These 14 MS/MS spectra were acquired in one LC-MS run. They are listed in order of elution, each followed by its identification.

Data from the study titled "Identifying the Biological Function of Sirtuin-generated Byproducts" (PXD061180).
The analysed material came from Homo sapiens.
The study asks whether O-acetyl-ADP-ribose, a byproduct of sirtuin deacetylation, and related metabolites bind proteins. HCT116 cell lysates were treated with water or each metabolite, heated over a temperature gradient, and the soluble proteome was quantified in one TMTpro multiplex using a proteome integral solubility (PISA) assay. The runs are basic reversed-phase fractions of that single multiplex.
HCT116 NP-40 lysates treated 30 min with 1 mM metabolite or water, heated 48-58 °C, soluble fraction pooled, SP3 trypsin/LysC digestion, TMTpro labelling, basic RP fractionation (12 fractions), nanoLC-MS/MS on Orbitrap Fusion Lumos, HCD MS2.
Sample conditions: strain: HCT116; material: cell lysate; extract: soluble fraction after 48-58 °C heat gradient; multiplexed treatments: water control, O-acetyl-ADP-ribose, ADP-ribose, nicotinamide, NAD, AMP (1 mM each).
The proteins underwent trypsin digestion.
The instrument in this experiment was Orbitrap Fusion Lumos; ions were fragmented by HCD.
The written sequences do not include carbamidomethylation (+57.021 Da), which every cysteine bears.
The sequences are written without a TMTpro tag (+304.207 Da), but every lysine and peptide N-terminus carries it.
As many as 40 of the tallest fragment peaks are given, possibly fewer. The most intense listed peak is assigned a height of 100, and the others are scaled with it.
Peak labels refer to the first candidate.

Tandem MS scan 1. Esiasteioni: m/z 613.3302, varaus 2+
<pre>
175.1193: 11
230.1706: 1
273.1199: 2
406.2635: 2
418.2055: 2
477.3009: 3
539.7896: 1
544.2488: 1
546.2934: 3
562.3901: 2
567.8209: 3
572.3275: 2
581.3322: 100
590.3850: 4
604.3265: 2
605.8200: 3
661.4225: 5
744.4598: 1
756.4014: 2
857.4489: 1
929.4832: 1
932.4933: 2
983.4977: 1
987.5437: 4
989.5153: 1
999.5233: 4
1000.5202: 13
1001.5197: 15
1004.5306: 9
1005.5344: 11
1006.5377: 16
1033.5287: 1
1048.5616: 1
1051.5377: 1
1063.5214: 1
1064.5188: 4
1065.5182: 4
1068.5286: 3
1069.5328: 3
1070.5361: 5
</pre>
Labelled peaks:
175.1193 y1
418.2055 y4
406.2635 b1
477.3009 b2
590.3850 b3
661.4225 b4
1051.5377 b8
273.1199 y2-NH3
756.4014 y8-CH4SO
744.4598 b5-CH4SO
987.5437 b8-CH4SO
1033.5287 b8-H2O
562.3901 a3
581.3322 p-CH4SO++
604.3265 p-H2O++
Putative peptide: TALAM[+15.9949]GADR
Estimated probability: 90%
Also possible: -
Elemental formula: C44[13C]7H89N13[15N]2O17S | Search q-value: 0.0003 | From protein: Electron transfer flavoprotein subunit beta (ETFB, P38117)

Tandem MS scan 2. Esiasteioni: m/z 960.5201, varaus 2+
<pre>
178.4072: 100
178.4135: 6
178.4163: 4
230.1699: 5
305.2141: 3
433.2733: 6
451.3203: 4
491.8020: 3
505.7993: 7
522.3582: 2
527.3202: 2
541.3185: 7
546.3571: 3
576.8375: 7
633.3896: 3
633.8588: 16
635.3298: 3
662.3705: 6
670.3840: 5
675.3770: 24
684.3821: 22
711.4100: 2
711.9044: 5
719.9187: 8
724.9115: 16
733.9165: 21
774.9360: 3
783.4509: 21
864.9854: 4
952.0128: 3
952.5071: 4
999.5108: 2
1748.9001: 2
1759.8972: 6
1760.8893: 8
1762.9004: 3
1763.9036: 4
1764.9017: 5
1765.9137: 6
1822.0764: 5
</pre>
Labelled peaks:
451.3203 y1
522.3582 y2
433.2733 b1
546.3571 b2
633.3896 b3
635.3298 y9-H2O++
952.0128 p-NH3++
305.2141 cleaved tag
952.5071 p-NH3++ M+1
Putative peptide: QLSYSDNQASAK
Estimated probability: 90%
Also possible: -
Elemental formula: C70[13C]14H136N18[15N]4O28 | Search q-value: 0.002 | From protein: Ubiquitin carboxyl-terminal hydrolase 37 (USP37, Q86T82)

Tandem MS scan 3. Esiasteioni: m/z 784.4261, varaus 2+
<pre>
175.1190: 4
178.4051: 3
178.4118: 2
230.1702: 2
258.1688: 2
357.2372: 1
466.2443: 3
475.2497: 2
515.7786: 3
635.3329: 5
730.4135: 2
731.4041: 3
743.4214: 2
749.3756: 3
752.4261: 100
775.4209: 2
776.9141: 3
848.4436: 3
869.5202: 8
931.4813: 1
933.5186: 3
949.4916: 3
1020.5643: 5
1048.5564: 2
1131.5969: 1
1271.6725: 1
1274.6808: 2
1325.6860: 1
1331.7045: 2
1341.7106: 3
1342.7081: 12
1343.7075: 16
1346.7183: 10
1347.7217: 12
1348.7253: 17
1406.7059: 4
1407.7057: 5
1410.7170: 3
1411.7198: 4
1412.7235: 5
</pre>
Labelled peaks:
175.1190 y1
933.5186 y8
635.3329 b4
749.3756 b5
848.4436 b6
949.4916 b7
1048.5564 b8
869.5202 y8-CH4SO
931.4813 b7-H2O
1131.5969 b9-CH4SO
1020.5643 a8
752.4261 p-CH4SO++
775.4209 p-H2O++
Putative peptide: GSADNVTVM[+15.9949]VVR
Estimated probability: 90%
Also possible: -
Elemental formula: C59[13C]7H115N17[15N]2O22S | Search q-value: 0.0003 | From protein: Integrin-linked kinase-associated serine/threonine phosphatase 2C (ILKAP, Q9H0C8)

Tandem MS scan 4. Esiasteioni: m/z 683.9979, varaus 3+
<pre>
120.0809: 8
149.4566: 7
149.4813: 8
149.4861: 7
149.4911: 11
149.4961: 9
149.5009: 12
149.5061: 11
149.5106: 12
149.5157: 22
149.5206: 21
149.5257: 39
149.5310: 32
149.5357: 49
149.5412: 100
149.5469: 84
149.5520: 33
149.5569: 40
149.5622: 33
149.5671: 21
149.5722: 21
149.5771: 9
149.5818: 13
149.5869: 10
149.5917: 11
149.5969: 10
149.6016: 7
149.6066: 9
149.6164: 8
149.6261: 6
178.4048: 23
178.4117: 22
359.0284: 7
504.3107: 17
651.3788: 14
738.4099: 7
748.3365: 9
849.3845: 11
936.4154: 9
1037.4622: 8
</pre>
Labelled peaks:
748.3365 y6
849.3845 y7
936.4154 y8
1037.4622 y9
504.3107 b3
651.3788 b4
738.4099 b5
120.0809 Imm-F
Putative peptide: AAGFSSSTTSTSWEGNR
Estimated probability: 90%
Also possible: -
Elemental formula: C80[13C]7H133N23[15N]2O32 | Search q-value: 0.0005 | From protein: ATP-dependent RNA helicase DHX29 (DHX29, Q7Z478)

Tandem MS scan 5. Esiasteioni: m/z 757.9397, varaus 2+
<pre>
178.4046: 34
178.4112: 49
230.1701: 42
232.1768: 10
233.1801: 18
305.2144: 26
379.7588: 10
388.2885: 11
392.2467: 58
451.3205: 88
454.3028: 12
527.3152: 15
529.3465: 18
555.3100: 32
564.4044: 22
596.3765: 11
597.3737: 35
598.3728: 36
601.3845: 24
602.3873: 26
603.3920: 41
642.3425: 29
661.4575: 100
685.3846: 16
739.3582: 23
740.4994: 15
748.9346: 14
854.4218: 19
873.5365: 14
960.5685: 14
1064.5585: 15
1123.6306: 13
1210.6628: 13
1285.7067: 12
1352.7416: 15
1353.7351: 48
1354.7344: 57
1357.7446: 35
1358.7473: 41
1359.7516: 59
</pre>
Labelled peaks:
451.3205 y1
564.4044 y2
661.4575 y3
379.7588 y4++
873.5365 y5
960.5685 y6
1123.6306 y7
392.2467 b1
555.3100 b2
642.3425 b3
854.4218 b5
1064.5585 b7
740.4994 y4-H2O
739.3582 b4-H2O
527.3152 a2
748.9346 p-H2O++
305.2144 cleaved tag
Putative peptide: SYSDPPLK
Estimated probability: 99%
Also possible: -
Elemental formula: C57[13C]14H113N11[15N]4O20 | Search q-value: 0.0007 | From protein: Heterogeneous nuclear ribonucleoprotein F (HNRNPF, P52597)

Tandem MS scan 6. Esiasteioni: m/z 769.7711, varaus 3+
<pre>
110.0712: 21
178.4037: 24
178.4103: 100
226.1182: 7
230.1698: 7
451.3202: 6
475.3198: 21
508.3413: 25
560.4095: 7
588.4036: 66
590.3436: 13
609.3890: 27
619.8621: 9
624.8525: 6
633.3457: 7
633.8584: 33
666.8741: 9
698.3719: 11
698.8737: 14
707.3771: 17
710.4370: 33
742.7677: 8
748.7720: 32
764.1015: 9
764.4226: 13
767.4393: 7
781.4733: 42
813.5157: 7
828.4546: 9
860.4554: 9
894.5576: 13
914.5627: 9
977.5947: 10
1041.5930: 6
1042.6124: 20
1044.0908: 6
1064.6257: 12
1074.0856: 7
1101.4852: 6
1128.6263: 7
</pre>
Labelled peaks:
451.3202 y1
508.3413 y2
609.3890 y3
710.4370 y4
781.4733 y5
894.5576 y6
1041.5930 y7
1128.6263 y8
633.3457 y9++
860.4554 y14++
475.3198 b2
588.4036 b3
813.5157 b6
914.5627 b7
1042.6124 b8
590.3436 b9++
633.8584 b10++
707.3771 b11++
977.5947 y7-CH4SO
1064.6257 y8-CH4SO
828.4546 y14-CH4SO++
624.8525 b10-H2O++
698.3719 b11-H2O++
560.4095 a3
764.1015 p-NH3+++
226.1182 PAG internal
110.0712 Imm-H
698.8737 b11-H2O++ M+1
Putative peptide: GLIPAGTQHSM[+15.9949]IATTGK
Estimated probability: 99%
Also possible: -
Elemental formula: C88[13C]14H173N23[15N]4O30S | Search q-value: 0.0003 | From protein: Protein PRRC2C (PRRC2C, Q9Y520)

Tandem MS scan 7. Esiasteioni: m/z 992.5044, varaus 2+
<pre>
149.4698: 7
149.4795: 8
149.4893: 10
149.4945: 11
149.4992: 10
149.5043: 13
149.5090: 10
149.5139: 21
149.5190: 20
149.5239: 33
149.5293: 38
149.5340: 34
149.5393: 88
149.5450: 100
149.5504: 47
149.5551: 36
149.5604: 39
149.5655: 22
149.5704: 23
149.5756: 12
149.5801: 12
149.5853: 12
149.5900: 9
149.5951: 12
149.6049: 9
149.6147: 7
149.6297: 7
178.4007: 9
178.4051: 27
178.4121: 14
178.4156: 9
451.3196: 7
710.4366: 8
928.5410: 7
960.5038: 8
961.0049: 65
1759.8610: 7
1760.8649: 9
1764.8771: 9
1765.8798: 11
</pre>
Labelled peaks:
451.3196 y1
710.4366 y4
928.5410 y6
960.5038 p-CH4SO++
Putative peptide: M[+15.9949]DSCIEAFGTTK
Estimated probability: 90%
Also possible: -
Elemental formula: C72[13C]14H140N16[15N]4O28S2 | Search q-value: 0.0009 | From protein: DNA-directed RNA polymerase I subunit RPA49 (POLR1E, Q9GZS1)

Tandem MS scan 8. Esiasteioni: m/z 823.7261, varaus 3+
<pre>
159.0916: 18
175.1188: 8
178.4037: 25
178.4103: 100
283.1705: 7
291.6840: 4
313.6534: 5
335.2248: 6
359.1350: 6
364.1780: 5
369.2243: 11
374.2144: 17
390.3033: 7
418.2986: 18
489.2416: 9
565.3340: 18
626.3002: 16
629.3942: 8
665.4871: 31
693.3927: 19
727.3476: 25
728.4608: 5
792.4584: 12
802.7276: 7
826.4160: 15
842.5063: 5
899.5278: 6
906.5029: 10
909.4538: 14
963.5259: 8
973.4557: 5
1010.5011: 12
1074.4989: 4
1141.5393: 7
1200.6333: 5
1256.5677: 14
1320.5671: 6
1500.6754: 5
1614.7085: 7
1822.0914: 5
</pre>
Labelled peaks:
175.1188 y1
374.2144 y3
489.2416 y4
626.3002 y5
313.6534 y5++
727.3476 y6
364.1780 y6++
826.4160 y7
973.4557 y8
1074.4989 y9
1320.5671 y11
418.2986 b1
565.3340 b2
693.3927 b3
792.4584 b4
906.5029 b5
963.5259 b6
909.4538 y8-CH4SO
1010.5011 y9-CH4SO
1141.5393 y10-CH4SO
1256.5677 y11-CH4SO
629.3942 b3-CH4SO
728.4608 b4-CH4SO
842.5063 b5-CH4SO
899.5278 b6-CH4SO
1200.6333 b8-CH4SO
390.3033 a1
359.1350 GWD internal
159.0916 Imm-W
Putative peptide: IM[+15.9949]QVNGWDMTM[+15.9949]VTHDQAR
Estimated probability: 98%
Also possible: -
Elemental formula: C97[13C]7H166N28[15N]2O33S3 | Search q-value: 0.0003 | From protein: Tax1-binding protein 3 (TAX1BP3, O14907)

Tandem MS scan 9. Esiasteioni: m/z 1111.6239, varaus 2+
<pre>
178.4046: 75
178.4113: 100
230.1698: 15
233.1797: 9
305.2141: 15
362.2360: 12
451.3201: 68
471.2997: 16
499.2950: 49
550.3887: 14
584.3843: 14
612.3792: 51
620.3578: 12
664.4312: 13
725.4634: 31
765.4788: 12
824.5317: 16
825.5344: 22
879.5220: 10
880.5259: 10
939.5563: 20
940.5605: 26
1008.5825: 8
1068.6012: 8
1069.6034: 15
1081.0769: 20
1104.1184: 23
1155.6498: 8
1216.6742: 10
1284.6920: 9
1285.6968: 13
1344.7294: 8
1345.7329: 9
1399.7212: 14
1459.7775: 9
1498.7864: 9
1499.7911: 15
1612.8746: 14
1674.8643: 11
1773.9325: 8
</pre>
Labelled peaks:
451.3201 y1
550.3887 y2
664.4312 y3
765.4788 y4
879.5220 y5
362.2360 b1
499.2950 b2
612.3792 b3
725.4634 b4
824.5317 b5
939.5563 b6
1068.6012 b7
471.2997 a2
584.3843 a3
305.2141 cleaved tag
880.5259 y5 M+1
Putative peptide: GHIIVDEFQNTNVK
Estimated probability: 99%
Also possible: -
Elemental formula: C87[13C]14H162N22[15N]4O29 | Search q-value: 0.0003 | From protein: Glutathione reductase, mitochondrial (GSR, P00390)

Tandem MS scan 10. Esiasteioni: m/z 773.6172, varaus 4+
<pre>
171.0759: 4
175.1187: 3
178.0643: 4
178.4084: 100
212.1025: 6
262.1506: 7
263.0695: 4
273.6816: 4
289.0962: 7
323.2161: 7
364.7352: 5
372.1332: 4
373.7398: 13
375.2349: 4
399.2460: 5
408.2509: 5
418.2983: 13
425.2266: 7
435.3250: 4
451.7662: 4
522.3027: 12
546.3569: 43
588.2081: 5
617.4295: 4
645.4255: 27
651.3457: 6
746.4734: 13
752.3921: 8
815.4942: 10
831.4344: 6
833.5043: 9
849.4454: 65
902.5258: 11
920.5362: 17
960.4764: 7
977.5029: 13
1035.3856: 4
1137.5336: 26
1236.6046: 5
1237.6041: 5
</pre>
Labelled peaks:
175.1187 y1
262.1506 y2
375.2349 y3
522.3027 y4
651.3457 y5
752.3921 y6
849.4454 y7
425.2266 y7++
977.5029 y8
1137.5336 y9
1236.6046 y10
418.2983 b1
546.3569 b2
645.4255 b3
746.4734 b4
833.5043 b5
920.5362 b6
831.4344 y7-H2O
960.4764 y8-NH3
815.4942 b5-H2O
902.5258 b6-H2O
617.4295 a3
212.1025 PN internal
263.0695 DM[+15.9949] internal
289.0962 CQ internal
372.1332 PNC internal
588.2081 PNCTD internal
1237.6041 y10 M+1
Putative peptide: LQVTSSPNCTDM[+15.9949]SNVCQPTEFISR
Estimated probability: 99%
Also possible: -
Elemental formula: C121[13C]7H208N34[15N]2O46S3 | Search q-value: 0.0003 | From protein: Aryl hydrocarbon receptor nuclear translocator (ARNT, P27540)

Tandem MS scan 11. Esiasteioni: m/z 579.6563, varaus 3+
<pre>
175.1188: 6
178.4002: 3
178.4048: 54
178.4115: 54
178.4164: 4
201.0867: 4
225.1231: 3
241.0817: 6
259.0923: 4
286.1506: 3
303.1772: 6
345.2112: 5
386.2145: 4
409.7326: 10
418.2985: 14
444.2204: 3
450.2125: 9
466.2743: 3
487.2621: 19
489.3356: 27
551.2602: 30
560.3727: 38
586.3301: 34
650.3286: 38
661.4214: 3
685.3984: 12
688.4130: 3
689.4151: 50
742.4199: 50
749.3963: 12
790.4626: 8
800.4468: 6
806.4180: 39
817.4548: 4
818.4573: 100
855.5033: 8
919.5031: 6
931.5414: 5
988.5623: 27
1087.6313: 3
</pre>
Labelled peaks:
175.1188 y1
303.1772 y2
450.2125 y3
551.2602 y4
650.3286 y5
749.3963 y6
806.4180 y7
919.5031 y8
418.2985 b1
489.3356 b2
560.3727 b3
689.4151 b4
818.4573 b5
931.5414 b6
988.5623 b7
1087.6313 b8
286.1506 y2-NH3
386.2145 y3-CH4SO
487.2621 y4-CH4SO
586.3301 y5-CH4SO
685.3984 y6-CH4SO
742.4199 y7-CH4SO
855.5033 y8-CH4SO
800.4468 b5-H2O
661.4214 a4
790.4626 a5
201.0867 AE internal
241.0817 EE-H2O internal
259.0923 EE internal
Putative peptide: LAAEELGVVTM[+15.9949]QR
Estimated probability: 99%
Also possible: -
Elemental formula: C68[13C]7H130N18[15N]2O24S | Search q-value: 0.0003 | From protein: VWFA and cache domain-containing protein 1 (CACHD1, Q5VU97)

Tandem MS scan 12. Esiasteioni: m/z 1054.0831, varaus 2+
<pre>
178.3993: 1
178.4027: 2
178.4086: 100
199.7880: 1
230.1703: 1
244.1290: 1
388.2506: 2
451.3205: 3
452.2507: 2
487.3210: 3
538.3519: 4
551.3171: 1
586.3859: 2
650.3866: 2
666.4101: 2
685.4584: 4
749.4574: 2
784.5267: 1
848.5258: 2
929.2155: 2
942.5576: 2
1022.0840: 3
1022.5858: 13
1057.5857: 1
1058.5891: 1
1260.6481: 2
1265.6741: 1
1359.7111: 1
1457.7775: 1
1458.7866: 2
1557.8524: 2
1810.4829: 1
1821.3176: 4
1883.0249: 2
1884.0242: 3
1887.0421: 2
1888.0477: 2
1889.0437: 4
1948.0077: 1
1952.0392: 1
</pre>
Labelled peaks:
451.3205 y1
538.3519 y2
666.4101 y3
942.5576 y5
1057.5857 y6
1457.7775 y10
452.2507 b1
551.3171 b2
650.3866 b3
749.4574 b4
848.5258 b5
487.3210 b2-CH4SO
586.3859 b3-CH4SO
685.4584 b4-CH4SO
784.5267 b5-CH4SO
1022.0840 p-CH4SO++
1058.5891 y6 M+1
Putative peptide: M[+15.9949]VVVVSDDYLQSK
Estimated probability: 90%
Also possible: -
Elemental formula: C81[13C]14H157N17[15N]4O29S | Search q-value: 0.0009 | From protein: Myeloid differentiation primary response protein MyD88 (MYD88, Q99836)

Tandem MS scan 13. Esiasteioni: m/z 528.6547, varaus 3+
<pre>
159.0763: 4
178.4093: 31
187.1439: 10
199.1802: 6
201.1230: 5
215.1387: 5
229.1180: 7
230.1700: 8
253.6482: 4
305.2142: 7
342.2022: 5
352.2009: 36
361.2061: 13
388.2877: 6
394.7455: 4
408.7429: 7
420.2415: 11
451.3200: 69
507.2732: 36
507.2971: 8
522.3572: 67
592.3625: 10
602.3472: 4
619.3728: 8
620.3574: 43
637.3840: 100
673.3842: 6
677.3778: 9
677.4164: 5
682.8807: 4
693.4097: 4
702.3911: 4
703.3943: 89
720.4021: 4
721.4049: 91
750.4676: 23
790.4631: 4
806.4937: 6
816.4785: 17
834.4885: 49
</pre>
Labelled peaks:
451.3200 y1
522.3572 y2
637.3840 y3
750.4676 y4
420.2415 b1
507.2732 b2
620.3574 b3
721.4049 b4
834.4885 b5
619.3728 y3-H2O
602.3472 b3-H2O
703.3943 b4-H2O
816.4785 b5-H2O
592.3625 a3
693.4097 a4
806.4937 a5
187.1439 IT-CO internal
201.1230 SI internal
215.1387 IT internal
229.1180 LD internal
342.2022 LLD internal
305.2142 cleaved tag
Putative peptide: DSITLLDAK
Estimated probability: 99%
Also possible: -
Elemental formula: C58[13C]14H124N12[15N]4O22 | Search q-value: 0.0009 | From protein: Mdm2-binding protein (MTBP, Q96DY7)

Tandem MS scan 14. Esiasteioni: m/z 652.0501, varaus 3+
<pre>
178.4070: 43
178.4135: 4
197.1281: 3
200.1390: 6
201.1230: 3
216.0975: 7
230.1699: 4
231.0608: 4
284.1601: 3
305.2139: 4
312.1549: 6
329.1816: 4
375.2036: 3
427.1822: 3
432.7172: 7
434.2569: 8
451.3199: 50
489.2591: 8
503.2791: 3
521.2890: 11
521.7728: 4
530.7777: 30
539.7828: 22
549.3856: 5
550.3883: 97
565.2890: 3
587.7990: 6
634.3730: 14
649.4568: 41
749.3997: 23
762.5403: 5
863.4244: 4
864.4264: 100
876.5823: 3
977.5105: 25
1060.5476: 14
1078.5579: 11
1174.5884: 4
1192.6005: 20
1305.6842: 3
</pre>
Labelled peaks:
451.3199 y1
550.3883 y2
649.4568 y3
762.5403 y4
876.5823 y5
434.2569 b1
521.2890 b2
634.3730 b3
749.3997 b4
864.4264 b5
977.5105 b6
1078.5579 b7
1192.6005 b8
1305.6842 b9
503.2791 b2-H2O
1060.5476 b7-H2O
1174.5884 b8-H2O
201.1230 SL internal
216.0975 TN internal
231.0608 DD internal
329.1816 LTN internal
305.2139 cleaved tag
Putative peptide: ESLDDLTNLVVK
Estimated probability: 99%
Also possible: -
Elemental formula: C74[13C]14H150N16[15N]4O28 | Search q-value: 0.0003 | From protein: Insulin-degrading enzyme (IDE, P14735)